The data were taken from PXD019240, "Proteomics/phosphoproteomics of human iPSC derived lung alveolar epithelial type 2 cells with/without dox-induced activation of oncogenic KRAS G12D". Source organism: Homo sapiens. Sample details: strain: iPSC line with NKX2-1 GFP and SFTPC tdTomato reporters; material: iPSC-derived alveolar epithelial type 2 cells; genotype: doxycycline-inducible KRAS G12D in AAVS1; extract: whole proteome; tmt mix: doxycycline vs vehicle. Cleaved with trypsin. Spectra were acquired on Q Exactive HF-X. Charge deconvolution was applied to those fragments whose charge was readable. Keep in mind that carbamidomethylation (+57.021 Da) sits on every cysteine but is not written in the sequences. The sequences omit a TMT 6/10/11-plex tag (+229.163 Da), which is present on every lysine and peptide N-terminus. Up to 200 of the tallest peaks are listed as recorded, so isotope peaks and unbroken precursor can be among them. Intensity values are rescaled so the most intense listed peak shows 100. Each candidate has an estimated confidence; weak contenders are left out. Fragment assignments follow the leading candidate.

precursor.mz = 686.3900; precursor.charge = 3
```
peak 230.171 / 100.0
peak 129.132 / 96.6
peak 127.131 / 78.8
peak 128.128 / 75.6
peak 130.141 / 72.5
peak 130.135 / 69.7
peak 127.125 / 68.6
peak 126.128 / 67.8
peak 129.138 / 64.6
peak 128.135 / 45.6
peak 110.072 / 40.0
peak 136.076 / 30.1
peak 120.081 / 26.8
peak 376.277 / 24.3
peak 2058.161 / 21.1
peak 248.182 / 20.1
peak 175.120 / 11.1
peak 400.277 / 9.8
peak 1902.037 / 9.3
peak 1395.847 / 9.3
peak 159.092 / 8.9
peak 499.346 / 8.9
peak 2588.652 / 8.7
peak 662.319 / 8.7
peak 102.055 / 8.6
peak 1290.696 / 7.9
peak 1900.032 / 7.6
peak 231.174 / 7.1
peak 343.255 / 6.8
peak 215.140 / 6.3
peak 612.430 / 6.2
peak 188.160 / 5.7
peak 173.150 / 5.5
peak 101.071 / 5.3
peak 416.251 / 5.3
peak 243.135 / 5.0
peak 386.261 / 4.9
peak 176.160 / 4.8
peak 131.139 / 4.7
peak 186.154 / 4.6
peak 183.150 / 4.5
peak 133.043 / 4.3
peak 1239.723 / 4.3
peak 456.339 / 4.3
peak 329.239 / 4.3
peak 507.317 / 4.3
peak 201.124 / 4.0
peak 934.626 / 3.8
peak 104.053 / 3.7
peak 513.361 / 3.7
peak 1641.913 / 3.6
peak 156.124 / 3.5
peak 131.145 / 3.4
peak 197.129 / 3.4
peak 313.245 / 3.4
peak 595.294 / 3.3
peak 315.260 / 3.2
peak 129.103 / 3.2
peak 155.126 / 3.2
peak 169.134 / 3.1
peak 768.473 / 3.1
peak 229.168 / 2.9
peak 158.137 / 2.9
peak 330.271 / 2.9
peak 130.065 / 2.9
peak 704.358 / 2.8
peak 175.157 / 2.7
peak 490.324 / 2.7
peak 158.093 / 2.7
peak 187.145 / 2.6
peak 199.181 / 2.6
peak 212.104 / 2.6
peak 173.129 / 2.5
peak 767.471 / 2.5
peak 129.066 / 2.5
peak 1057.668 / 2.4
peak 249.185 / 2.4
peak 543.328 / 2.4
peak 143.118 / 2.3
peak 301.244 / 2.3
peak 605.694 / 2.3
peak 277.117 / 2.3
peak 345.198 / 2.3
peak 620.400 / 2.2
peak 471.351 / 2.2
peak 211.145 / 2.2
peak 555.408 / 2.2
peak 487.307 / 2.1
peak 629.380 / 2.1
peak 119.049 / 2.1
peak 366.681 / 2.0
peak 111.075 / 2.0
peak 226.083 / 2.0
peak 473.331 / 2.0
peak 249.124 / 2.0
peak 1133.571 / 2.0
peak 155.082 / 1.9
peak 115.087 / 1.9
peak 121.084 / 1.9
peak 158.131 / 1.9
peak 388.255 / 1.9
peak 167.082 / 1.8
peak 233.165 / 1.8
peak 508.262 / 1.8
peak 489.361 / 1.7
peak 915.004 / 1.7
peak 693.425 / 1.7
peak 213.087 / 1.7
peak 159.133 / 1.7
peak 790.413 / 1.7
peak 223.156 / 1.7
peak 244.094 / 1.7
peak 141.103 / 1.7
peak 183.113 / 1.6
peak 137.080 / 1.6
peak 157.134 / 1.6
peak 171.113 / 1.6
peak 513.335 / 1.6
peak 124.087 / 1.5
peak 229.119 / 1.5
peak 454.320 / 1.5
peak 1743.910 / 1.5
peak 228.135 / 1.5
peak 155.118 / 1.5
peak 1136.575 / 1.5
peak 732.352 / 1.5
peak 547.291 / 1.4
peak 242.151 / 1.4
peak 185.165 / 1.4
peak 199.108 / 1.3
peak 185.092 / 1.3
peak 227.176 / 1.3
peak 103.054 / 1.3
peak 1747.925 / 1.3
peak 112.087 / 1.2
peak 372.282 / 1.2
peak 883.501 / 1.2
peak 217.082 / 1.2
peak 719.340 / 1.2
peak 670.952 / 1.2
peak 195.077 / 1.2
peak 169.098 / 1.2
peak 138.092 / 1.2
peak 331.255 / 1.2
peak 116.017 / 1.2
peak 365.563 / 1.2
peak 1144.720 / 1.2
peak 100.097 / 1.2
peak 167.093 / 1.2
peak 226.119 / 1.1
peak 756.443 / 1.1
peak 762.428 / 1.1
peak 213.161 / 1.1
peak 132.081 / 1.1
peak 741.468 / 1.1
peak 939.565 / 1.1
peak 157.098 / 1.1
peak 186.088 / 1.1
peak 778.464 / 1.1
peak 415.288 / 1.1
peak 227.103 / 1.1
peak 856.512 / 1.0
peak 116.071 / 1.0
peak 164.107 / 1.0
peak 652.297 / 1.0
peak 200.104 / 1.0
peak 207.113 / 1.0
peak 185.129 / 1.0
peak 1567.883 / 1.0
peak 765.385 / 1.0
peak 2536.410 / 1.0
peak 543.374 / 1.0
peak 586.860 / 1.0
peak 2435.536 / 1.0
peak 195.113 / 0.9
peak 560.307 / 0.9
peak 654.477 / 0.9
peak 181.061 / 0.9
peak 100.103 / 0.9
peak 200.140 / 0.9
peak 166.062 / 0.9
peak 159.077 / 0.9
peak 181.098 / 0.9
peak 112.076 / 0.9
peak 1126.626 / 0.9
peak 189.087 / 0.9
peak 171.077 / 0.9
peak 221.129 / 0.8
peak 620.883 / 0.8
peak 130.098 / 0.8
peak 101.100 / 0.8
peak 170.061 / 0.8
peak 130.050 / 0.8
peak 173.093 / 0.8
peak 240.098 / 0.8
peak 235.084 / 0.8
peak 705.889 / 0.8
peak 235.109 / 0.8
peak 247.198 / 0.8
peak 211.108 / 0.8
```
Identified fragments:
mz,ion
104.053,imm. M
120.081,imm. F
121.084,imm. F+i
126.128,reporter ion
127.125,reporter ion
127.131,reporter ion
128.128,reporter ion
128.135,reporter ion
129.132,reporter ion
129.138,reporter ion
130.135,reporter ion
130.141,reporter ion
131.139,reporter ion
131.145,reporter ion
159.092,imm. W
230.171,intact tag
231.174,intact tag+i
376.277,y_1
388.255,a_1
416.251,b_1
507.317,y_2
547.291,b_2
620.400,y_3
662.319,b_3
719.340,b_4
767.471,y_4
1290.696,b_7
1395.847,y_8
1641.913,y_10
Candidates:
1) WMDGVKDFLMK (firm)
PTMs: only the fixed ones; Formula: C87[13C]12H156N17[15N]3O22S2; Calculated mass: 2056.1458 Da; Backbone bonds with an ion: 8 of 10; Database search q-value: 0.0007; Protein match: Utrophin (UTRN, P46939); Location: 1031-1041; Taxon: Homo sapiens; Residues whose order the peaks leave open: V5-D7